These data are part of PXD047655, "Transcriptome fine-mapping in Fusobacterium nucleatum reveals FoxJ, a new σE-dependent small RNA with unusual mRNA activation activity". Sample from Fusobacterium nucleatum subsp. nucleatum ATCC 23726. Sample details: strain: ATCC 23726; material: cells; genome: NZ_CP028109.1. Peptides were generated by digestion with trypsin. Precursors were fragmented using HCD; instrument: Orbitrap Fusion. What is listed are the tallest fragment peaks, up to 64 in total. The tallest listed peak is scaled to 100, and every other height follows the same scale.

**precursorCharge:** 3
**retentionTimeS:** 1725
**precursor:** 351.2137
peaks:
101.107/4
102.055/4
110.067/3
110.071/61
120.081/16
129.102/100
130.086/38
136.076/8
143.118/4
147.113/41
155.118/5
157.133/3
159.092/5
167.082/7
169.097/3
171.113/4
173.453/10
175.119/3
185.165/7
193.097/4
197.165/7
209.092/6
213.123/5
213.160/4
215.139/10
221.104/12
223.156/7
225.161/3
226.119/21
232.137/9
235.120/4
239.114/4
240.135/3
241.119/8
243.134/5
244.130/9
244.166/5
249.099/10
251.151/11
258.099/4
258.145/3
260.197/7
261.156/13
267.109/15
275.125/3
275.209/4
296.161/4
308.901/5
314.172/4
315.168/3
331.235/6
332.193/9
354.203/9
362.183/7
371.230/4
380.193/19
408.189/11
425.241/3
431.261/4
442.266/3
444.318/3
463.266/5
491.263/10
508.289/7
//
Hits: {"KIEHLVANK": "secure"}
Modified residues: none
Elemental formula: C47H82N14O13
Calculated mass: 1050.6186 Da
Error: +0.7 ppm
Backbone bonds with an ion: 6 of 8
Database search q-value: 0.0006
Protein match: Ribosome maturation factor RimM (rimM, Q8RGK8)
Residues: 52-60
Taxon: Fusobacterium nucleatum
Observed mass: 1050.619 Da
Matched peaks:
101.11,a1
102.06,E immonium
110.07,H immonium
129.10,y1-H2O
130.09,y1-NH3
147.11,y1
225.16,b2-NH3
244.13,y2-NH3
261.16,y2
315.17,y3-NH3
332.19,y3
354.20,b3-NH3
362.18,IEH-H2O internal
371.23,b3
380.19,IEH internal
431.26,y4
491.26,b4-NH3
508.29,b4